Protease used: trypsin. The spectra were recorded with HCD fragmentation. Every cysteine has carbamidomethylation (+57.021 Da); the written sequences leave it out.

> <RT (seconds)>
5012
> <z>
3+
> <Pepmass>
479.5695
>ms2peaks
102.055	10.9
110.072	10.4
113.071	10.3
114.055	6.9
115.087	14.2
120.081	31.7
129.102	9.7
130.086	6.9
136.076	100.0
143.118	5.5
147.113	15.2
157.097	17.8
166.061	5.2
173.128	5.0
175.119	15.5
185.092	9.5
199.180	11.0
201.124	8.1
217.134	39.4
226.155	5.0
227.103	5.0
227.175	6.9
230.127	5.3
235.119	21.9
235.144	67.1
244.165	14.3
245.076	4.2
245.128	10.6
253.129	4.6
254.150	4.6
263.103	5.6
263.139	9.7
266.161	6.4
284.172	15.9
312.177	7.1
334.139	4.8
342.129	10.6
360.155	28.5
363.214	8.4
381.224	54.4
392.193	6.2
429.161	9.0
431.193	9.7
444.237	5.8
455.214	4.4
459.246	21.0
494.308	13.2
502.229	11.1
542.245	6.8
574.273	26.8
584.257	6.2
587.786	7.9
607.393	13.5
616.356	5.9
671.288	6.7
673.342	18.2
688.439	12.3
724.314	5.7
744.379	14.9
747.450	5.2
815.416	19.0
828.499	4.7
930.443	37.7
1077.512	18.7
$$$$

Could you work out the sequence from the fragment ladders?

The neutral mass is 1435.687 Da for the 3+ precursor at m/z 479.5695.

y series, read from the C-terminus, starting from water plus a proton (19.018):
y1 175.119: +156.101 = R
y2 312.177: +137.058 = H
y3 459.246: +147.069 = F
y4 574.273: +115.027 = D
y5 673.342: +99.069 = V
y6 744.379: +71.037 = A
y7 815.416: +71.037 = A
y8 930.443: +115.027 = D
y9 1077.512: +147.069 = F
Subtract the last y ion from the whole peptide (MH+): 359.18 = a gap (residues unknown)

Partial sequence: [359.18 Da]FDAAVDFHR.

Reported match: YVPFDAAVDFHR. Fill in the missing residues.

359.18: YVP, 359.185 by calculation
Whole peptide: calculated 1435.688 Da, measured 1435.687.

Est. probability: 99%
Fragment annotation: {"110.072": "immonium H", "120.081": "immonium F", "136.076": "immonium Y", "175.119": "y1", "230.127": "y3++", "235.144": "a2", "245.128": "b2-H2O", "263.103": "internal FD", "263.139": "b2", "312.177": "y2", "334.139": "internal FDA", "360.155": "internal PFD", "392.193": "y10+++", "431.193": "internal PFDA", "459.246": "y3", "502.229": "internal PFDAA", "574.273": "y4", "587.786": "y10++", "673.342": "y5", "744.379": "y6", "815.416": "y7", "930.443": "y8", "1077.512": "y9"}